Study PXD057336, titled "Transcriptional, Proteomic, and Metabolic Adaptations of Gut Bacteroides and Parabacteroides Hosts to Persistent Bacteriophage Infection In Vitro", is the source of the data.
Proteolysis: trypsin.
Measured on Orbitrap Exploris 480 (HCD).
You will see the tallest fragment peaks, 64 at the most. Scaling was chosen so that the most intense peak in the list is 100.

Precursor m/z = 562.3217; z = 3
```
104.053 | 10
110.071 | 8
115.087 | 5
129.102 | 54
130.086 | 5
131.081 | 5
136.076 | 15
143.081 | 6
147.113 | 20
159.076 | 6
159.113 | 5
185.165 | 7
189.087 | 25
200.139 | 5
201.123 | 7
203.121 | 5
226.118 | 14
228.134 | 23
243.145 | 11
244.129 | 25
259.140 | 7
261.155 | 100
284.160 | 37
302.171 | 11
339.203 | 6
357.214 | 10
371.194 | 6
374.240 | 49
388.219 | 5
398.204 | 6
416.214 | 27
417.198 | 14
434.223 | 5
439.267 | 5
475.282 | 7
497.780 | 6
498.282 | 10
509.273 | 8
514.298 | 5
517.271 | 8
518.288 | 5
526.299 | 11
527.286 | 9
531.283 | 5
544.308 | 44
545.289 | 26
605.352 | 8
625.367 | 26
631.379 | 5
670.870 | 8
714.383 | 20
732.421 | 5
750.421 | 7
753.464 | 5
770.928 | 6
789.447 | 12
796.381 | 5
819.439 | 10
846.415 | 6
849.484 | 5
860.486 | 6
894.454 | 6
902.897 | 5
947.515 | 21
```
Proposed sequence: SVKPNVISAGNAVTLSK
Reliability: 90%
PTMs: none; Molecular formula: C73H129N21O24; Calculated monoisotopic mass: 1683.9519 Da; Precursor error: -5.1 ppm; Share of listed intensity explained: 20%; Bond coverage: 7 of 16; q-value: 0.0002; Observed mass: 1683.943 Da; Order not fixed by the main ion series: S1-N5, N11-S16
Explained peaks: 147.113 (y1), 732.421 (y7), 789.447 (y8), 860.486 (y9), 947.515 (y10), 526.299 (b5), 625.367 (b6), 129.102 (y1-H2O), 130.086 (y1-NH3), 509.273 (b5-NH3), 159.113 (a2)